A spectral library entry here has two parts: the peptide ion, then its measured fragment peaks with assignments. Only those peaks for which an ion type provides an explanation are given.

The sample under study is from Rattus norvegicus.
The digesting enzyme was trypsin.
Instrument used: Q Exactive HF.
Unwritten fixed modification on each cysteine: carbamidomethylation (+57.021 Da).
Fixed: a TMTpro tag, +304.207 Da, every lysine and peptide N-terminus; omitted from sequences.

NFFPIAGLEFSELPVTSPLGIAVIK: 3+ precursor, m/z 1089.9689
(120.081) 114 imm F
(143.118) 42 internal GL-CO
(169.133) 87 internal PV-CO
(171.113) 46 internal GL
(183.149) 55 internal PI-CO
(197.128) 74 internal PV
(211.144) 50 internal PI
(242.150) 34 internal IAG
(243.134) 55 internal LE
(268.165) 43 internal PLG
(280.165) 57 internal PVT-H2O
(282.181) 39 internal PIA
(298.176) 63 internal PVT
(300.156) 49 internal GLE
(339.202) 80 internal PIAG
(371.192) 61 internal AGLE
(381.250) 42 internal PLGI
(385.208) 40 internal PVTS
(419.257) 46 b1
(451.320) 321 y1
(452.286) 63 internal PIAGL
(551.355) 57 internal PLGIAV
(564.404) 339 y2
(566.326) 136 b2
(581.329) 69 internal PIAGLE
(663.472) 217 y3
(685.399) 66 a3
(713.394) 818 b3
(734.509) 409 y4
(810.447) 205 b4
(847.593) 88 y5
(895.536) 53 a5
(904.614) 187 y6
(923.530) 612 b5
(994.568) 615 b6
(1017.698) 36 y7
(1051.589) 1000 b7
(1114.752) 521 y8
(1164.673) 466 b8
(1201.783) 155 y9
(1293.716) 398 b9
(1302.831) 122 y10
(1422.773) 62 b10-H2O
(1440.784) 100 b10
(1498.953) 530 y12
(1509.807) 35 b11-H2O
(1527.819) 59 b11
(1612.035) 35 y13
(1638.848) 70 b12-H2O
(1656.859) 148 b12
(1769.943) 144 b13
Conf.: very high